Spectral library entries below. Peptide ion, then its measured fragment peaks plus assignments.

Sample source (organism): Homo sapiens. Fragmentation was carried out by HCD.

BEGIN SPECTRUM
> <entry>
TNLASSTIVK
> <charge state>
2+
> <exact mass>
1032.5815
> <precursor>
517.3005
Ion m/z | Abund | label
:--- | :--- | :---
110.072 | 5 | 
113.035 | 5 | 
120.081 | 14 | 
129.066 | 12 | 
129.103 | 13 | y1-H2O
130.087 | 6 | y1-NH3
136.076 | 8 | 
147.113 | 13 | y1
162.055 | 4 | 
171.077 | 7 | 
172.072 | 7 | 
175.120 | 6 | 
181.061 | 7 | 
188.104 | 7 | a2
198.088 | 5 | b2-H2O
199.072 | 12 | b2-NH3
200.140 | 8 | int(NL-CO)
201.124 | 4 | 
215.140 | 5 | int(TI)
216.099 | 100 | b2
226.119 | 4 | 
228.135 | 5 | int(NL)
239.090 | 5 | 
246.182 | 16 | y2
249.124 | 5 | 
255.146 | 6 | 
258.109 | 5 | 
277.119 | 5 | 
284.162 | 20 | int(STI-H2O)
301.142 | 4 | 
302.171 | 6 | int(STI)
310.178 | 5 | 
311.174 | 4 | b3-H2O
312.157 | 4 | b3-NH3
324.167 | 5 | 
329.146 | 5 | 
329.183 | 19 | b3
355.161 | 4 | 
355.200 | 22 | 
359.206 | 7 | 
359.266 | 6 | y3
371.195 | 6 | 
383.194 | 5 | b4-NH3
388.191 | 7 | 
389.205 | 7 | int(SSTI)
424.220 | 6 | 
430.242 | 14 | 
442.232 | 8 | 
460.242 | 7 | 
460.315 | 4 | y4
531.291 | 29 | 
547.350 | 10 | y5
552.316 | 7 | 
626.366 | 4 | 
634.380 | 77 | y6
644.374 | 13 | 
678.326 | 11 | 
687.404 | 4 | y7-H2O
705.417 | 82 | y7
775.391 | 4 | 
818.501 | 53 | y8
906.415 | 10 | 
907.401 | 5 | 
932.546 | 4 | y9
END SPECTRUM
Confidence: firm